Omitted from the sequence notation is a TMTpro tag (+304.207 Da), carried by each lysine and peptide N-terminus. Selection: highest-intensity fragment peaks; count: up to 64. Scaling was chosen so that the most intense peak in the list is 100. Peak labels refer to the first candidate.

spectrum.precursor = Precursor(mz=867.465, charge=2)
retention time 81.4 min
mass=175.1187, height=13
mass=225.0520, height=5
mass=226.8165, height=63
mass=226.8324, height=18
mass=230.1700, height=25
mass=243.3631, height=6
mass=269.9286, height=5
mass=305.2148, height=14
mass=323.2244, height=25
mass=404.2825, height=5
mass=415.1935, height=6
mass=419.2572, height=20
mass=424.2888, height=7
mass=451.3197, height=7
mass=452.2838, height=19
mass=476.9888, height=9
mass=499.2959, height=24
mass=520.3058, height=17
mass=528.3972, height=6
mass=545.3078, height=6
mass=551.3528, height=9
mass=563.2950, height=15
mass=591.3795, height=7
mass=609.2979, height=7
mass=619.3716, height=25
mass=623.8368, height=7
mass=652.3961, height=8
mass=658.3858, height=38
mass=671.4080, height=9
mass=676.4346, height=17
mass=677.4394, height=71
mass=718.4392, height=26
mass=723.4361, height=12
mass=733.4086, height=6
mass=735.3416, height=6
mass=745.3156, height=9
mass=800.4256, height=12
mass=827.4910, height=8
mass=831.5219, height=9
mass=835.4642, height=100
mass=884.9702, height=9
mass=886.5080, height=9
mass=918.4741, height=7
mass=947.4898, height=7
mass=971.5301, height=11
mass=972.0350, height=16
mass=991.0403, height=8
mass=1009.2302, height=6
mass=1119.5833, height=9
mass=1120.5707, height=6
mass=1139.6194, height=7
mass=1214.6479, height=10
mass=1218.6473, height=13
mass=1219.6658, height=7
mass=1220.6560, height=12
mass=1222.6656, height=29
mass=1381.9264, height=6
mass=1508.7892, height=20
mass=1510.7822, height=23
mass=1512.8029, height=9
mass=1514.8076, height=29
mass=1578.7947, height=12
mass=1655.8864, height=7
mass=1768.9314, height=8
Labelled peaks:
- y1, 175.1187
- y5, 563.2950
- y7, 735.3416
- b1, 452.2838
- b2, 551.3528
- b3, 652.3961
- b4, 723.4361
- b5, 886.5080
- y5-CH4SO, 499.2959
- y9-CH4SO, 947.4898
- y11-CH4SO, 1119.5833
- y12-CH4SO, 1218.6473
- a1, 424.2888
- parent-CH4SO++, 835.4642
- intact tag, 305.2148
Interpretation: FVTAYLGDAGM[Oxidation]LR
Probability: 0.90
Other possibilities: none in contention
PTMs: oxidation on M11; Intensity explained: 27%; Neutral mass: 1732.915 Da; Order taken from the database: G7-D8, A9-L12

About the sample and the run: Cleavage enzyme: trypsin. Tandem mass spectra were obtained on Orbitrap Fusion Lumos.